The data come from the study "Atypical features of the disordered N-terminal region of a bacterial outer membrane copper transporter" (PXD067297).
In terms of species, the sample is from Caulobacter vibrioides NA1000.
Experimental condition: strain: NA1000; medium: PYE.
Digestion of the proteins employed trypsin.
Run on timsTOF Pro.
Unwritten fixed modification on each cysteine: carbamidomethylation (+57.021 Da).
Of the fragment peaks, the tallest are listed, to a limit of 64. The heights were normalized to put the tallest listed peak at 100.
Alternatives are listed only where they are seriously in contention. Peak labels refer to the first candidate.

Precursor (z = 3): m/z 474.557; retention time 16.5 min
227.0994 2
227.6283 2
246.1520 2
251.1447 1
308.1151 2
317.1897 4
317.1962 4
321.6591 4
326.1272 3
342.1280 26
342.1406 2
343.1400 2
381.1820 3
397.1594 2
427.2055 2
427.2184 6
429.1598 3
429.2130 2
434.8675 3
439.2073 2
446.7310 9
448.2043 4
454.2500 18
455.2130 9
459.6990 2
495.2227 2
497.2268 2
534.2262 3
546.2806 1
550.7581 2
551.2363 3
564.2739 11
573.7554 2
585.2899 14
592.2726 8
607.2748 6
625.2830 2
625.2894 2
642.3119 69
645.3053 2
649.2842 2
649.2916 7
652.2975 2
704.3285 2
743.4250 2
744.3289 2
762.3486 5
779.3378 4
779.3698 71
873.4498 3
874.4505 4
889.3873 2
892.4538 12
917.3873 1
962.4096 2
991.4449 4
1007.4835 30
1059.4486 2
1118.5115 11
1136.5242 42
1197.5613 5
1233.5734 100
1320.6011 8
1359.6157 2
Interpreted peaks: 227.0994: PE internal | 227.6283: y4(2+) | 246.1520: y2 | 321.6591: y6(2+) | 326.1272: HGM internal | 342.1280: PED internal | 429.1598: SPED internal | 439.2073: IHGM internal | 446.7310: y8(2+) | 454.2500: y4 | 455.2130: PEDI internal | 585.2899: y5 | 592.2726: PEDIH internal | 625.2830: b6-H2O | 625.2894: y6-NH3 | 642.3119: y6 | 649.2916: PEDIHG internal | 652.2975: y12-NH3(2+) | 779.3698: y7 | 892.4538: y8 | 1007.4835: y9 | 1118.5115: y10-H2O | 1136.5242: y10 | 1233.5734: y11 | 1320.6011: y12
Putative IDs: {"TSPEDIHGMHAAR": "99%"}
Chemical formula: C58H92N20O20S
Calculated mass: 1420.6517 Da
Intensity explained: 80%
Bond coverage: 10 of 12
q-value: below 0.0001
Protein match: Pyruvate, phosphate dikinase (CCNA_01538, A0A0H3C7L8)
Position in protein: 451-463
Observed mass: 1420.649 Da
Order not shown by the fragments: H10-A11, A12-R13